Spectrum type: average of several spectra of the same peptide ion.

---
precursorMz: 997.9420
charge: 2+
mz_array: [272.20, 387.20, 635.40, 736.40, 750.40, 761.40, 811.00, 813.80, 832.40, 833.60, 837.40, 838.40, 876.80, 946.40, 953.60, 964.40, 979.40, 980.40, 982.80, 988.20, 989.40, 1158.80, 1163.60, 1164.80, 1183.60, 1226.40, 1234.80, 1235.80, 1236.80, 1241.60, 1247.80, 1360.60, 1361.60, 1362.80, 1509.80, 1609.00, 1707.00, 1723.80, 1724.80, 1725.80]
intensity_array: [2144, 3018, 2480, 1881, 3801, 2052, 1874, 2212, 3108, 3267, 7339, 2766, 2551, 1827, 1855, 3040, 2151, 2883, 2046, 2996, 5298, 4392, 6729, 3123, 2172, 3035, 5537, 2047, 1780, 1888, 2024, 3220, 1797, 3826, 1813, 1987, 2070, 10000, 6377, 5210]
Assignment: IEDQFQAYYSDFTDPR [almost certain]
PTMs: none | Molecular formula: C90H123N21O31 | Monoisotopic mass: 1993.8694 Da | Order not fixed by the main ion series: I1-E2, D3-Q4, F12-T13, P15-R16
Fragment annotation: 272.20 -> y2+ +PR, 387.20 -> y3+ +D, 635.40 -> y5+ +FT, 750.40 -> y6+ +D, 837.40 -> y7+ +S, 1163.60 -> y9+ +YY, 1234.80 -> y10+ +A, 1362.80 -> y11+ +Q, 1509.80 -> y12+ +F, 876.80 -> y14++ +DQ, 761.40 -> b6+, 832.40 -> b7+ +A, 1158.80 -> b9+ +YY, 1360.60 -> b11+ +SD, 1609.00 -> b13+ +FT, 1723.80 -> b14+ +D, 989.40 -> prec-H2O++, 838.40 -> y7+ isotope, 1235.80 -> y10+ isotope, 1361.60 -> b11+ isotope, 1724.80 -> b14+ isotope

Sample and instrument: The sample analysed here came from Danio rerio. Fragmentation mode: CID. Fragments were measured at unit resolution, so match them within 0.5 m/z.